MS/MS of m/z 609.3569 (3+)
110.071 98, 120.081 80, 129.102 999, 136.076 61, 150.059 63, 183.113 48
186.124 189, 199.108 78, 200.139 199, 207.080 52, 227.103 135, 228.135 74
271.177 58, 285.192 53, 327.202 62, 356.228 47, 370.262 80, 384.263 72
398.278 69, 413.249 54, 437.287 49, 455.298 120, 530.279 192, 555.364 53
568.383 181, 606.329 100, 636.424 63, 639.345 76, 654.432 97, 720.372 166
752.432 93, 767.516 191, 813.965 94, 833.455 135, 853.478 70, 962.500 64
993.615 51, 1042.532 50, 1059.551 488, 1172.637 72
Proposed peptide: AKAVGKVIPELNGKLTGM
How sure: 50%
Close rivals: AKAVGKVLPELNGKLTGM [50%]
The I/L forms fit the peaks equally well.
Precursor neutral mass: 1825.049 Da
What each peak is for the first candidate:
110.071 98 ?, 120.081 80 ?, 129.102 999 ?, 136.076 61 ?, 150.059 63 y1, 183.113 48 b2-NH3
186.124 189 internal-GK, 199.108 78 internal-PE-CO, 200.139 199 b2, 207.080 52 y2, 227.103 135 internal-PE, 228.135 74 internal-LN
271.177 58 b3, 285.192 53 internal-VGK, 327.202 62 ?, 356.228 47 internal-KAVG, 370.262 80 ?, 384.263 72 b8^2
398.278 69 internal-GKVI, 413.249 54 internal-LNGK, 437.287 49 ?, 455.298 120 ?, 530.279 192 y10^2, 555.364 53 b6
568.383 181 ?, 606.329 100 y6, 636.424 63 b7-H2O, 639.345 76 internal-PELNGK, 654.432 97 b7, 720.372 166 y7
752.432 93 ?, 767.516 191 b8, 813.965 94 y16^2, 833.455 135 y8, 853.478 70 ?, 962.500 64 y9
993.615 51 b10, 1042.532 50 y10-NH3, 1059.551 488 y10, 1172.637 72 y11

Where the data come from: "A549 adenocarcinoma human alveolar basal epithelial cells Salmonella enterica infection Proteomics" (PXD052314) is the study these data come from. Species listed for the study: Escherichia coli and Homo sapiens. A549 cells infected with Salmonella enterica; MAPP proteasome-peptide isolation, proteasome pull-down and whole-cell extract; trypsin digestion for shotgun; label-free LC-MS/MS on Orbitrap Exploris 480. Sample conditions: strain: A549; material: cells. There was no protease digestion in this experiment. Acquired on Orbitrap Exploris 480 with HCD.